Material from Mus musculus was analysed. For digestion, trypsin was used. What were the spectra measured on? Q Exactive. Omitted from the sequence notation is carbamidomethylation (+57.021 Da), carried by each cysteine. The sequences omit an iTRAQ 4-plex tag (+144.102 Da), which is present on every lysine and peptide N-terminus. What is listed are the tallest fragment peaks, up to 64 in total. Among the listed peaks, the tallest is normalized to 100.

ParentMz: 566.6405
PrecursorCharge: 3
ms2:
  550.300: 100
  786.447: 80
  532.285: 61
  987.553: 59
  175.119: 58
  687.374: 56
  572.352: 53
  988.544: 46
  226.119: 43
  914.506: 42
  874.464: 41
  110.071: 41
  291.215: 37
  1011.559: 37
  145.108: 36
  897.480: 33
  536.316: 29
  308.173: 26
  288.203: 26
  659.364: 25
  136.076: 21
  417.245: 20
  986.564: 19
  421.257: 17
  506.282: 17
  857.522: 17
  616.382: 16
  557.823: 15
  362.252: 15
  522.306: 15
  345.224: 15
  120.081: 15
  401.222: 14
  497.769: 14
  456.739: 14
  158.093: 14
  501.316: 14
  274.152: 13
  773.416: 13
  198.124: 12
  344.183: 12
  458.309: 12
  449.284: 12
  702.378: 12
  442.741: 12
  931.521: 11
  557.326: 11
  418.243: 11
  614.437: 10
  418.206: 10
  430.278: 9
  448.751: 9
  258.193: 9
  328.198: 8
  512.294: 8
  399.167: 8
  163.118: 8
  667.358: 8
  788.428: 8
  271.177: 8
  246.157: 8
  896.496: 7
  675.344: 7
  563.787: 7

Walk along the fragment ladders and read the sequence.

A neutral mass of 1696.900 Da follows from the precursor at m/z 566.6405 with charge 3+.

With water plus a proton (19.018) as the starting point, the y ladder from the C-terminus reads:
y1 175.119: +156.101 = R
y2 288.203: +113.084 = L/I
y3 345.224: +57.021 = G
y4 458.309: +113.085 = L/I
y5 572.352: +114.043 = N
y6 687.374: +115.022 = D
y7 786.447: +99.073 = V
y8 914.506: +128.059 = Q
y9 1011.559: +97.053 = P
Between the last y ion and the whole peptide (MH+): 686.35 = an open gap

Reading from the N-terminal end, the b series starts at a proton (1.007):
b1 308.173: +307.166 = Y with the terminal +144.10
b2 421.257: +113.084 = L/I
b3 550.300: +129.043 = E

b 550.300 plus y 1011.559 differs from the neutral mass plus two protons by 137.06 = H

matched_peptide = YLEHPQVDNLGLR; calculated_mass = 1696.902 Da. The ladders do not distinguish L from I.

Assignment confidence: 0.99
Peak identities: H immonium (110.071), Y immonium (136.076), intact tag (145.108), y1-NH3 (158.093), y1 (175.119), int PQ-CO (198.124), int PQ (226.119), y2-NH3 (271.177), y2 (288.203), b1 (308.173), y3-NH3 (328.198), b4++ (344.183), y3 (345.224), b2 (421.257), y8-H2O++ (448.751), b6++ (456.739), y4 (458.309), a3 (522.306), b3-H2O (532.285), b3 (550.300), b8++ (563.787), y5 (572.352), y6 (687.374), y7 (786.447), y8-H2O (896.496), y8-NH3 (897.480), y8 (914.506), y9 (1011.559)